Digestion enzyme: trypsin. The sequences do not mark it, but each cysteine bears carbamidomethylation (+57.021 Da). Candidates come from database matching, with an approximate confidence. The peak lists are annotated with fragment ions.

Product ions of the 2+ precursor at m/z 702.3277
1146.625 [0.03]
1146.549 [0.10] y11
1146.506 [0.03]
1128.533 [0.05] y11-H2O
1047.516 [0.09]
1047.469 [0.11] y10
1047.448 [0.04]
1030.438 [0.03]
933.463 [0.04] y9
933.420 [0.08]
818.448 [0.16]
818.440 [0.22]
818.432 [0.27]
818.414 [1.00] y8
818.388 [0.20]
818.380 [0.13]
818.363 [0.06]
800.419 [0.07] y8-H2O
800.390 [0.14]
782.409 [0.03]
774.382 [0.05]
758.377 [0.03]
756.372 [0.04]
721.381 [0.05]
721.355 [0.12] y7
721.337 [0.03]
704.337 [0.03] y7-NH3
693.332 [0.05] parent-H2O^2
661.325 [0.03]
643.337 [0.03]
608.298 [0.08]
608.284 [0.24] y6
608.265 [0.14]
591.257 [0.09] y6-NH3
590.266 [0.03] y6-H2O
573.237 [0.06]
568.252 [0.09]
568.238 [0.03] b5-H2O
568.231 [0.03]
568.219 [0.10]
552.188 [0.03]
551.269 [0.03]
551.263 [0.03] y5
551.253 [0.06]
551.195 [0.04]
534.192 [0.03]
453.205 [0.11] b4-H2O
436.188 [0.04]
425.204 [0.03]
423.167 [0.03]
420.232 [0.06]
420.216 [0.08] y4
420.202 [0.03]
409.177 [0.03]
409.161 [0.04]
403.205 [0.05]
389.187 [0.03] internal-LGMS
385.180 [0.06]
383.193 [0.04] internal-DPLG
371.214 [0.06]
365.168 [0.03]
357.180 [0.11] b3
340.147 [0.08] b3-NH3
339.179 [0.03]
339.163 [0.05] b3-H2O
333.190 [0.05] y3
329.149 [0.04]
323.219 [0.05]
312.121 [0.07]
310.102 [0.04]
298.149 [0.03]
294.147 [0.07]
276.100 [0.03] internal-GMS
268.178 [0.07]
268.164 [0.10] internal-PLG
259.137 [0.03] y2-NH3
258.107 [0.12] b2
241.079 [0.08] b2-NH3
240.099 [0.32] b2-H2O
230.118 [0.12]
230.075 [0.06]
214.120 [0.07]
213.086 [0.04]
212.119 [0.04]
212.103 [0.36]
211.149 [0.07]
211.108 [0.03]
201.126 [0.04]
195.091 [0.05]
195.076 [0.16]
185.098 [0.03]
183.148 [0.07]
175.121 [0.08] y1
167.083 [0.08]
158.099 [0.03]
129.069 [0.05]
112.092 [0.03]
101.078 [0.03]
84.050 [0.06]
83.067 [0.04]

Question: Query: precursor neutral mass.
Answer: The neutral mass is 1402.641 Da, from (m/z − 1.00728) × 2.

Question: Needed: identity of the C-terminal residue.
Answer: R, that is, arginine.

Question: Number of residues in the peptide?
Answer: The peptide has 13 residues.

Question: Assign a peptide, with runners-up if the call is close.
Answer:
- QEVNDPLGMSGTR (very strong, 99%)